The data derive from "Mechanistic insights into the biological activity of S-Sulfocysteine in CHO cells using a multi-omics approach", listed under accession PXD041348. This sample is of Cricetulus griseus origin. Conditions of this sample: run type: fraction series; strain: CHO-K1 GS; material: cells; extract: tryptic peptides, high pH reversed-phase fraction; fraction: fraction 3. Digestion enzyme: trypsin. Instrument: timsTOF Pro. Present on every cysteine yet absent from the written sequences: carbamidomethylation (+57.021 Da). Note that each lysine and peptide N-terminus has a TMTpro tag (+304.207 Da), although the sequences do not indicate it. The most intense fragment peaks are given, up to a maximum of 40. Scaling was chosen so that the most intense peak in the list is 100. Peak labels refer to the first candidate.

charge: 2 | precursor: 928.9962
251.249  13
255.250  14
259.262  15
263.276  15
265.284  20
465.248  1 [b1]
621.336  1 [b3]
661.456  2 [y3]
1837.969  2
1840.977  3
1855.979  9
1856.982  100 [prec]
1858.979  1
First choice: CGVCNEATPIK
Estimated confidence: 90%
Modifications: only the fixed ones
Molecular formula: C66[13C]14H135N17[15N]4O24S2
Monoisotopic mass: 1855.9781 Da
Matched intensity: 53%
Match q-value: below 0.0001
Observed mass: 1855.978 Da
Residues the ladder does not order: G2-V3, C4-T8, P9-K11